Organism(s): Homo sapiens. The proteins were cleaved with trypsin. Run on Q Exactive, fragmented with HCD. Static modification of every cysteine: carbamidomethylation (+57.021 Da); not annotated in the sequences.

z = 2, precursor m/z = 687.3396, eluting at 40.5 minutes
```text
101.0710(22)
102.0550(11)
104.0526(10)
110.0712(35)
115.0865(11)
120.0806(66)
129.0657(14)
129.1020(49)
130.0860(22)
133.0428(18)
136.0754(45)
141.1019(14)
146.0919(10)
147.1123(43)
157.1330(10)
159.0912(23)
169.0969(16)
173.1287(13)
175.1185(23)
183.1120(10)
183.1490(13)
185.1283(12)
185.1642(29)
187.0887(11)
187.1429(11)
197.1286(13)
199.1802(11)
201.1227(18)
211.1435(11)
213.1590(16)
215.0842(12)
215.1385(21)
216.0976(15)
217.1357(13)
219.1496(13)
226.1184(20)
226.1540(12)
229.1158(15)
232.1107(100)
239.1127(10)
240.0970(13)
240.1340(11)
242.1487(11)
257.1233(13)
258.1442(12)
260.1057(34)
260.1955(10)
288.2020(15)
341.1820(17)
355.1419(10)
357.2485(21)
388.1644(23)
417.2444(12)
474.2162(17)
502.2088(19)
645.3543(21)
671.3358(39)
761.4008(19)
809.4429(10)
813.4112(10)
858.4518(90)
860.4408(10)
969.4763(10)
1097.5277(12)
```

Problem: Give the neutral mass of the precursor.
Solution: Applying (m/z − 1.00728) × 2 yields 1372.665 Da.

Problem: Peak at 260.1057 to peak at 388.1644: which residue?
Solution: Observed difference: 128.0587. Matching residue: glutamine (Q). Residue mass: 128.0586.

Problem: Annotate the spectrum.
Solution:
| m/z | ion |
|---|---|
| 101.0710 | Q immonium |
| 120.0806 | F immonium |
| 129.1020 | y(1)-H2O |
| 130.0860 | y(1)-NH3 |
| 133.0428 | a(1) |
| 147.1123 | y(1) |
| 232.1107 | a(2) |
| 260.1057 | b(2) |
| 260.1955 | y(2) |
| 355.1419 | int PPC |
| 357.2485 | y(3) |
| 388.1644 | b(3) |
| 502.2088 | int PPCF |
| 761.4008 | y(6) |
| 858.4518 | y(7) |
| 969.4763 | y(8)-NH3 |

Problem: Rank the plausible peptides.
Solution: CVQQPPCFPLK
Confidence in the match: almost certain

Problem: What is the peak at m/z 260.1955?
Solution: m/z 260.1955 = y(2); the last 2 residues (LK), charge 1+.

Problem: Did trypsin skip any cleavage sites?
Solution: Zero.

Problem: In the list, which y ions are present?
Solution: y1, y2, y3, y6 and y7.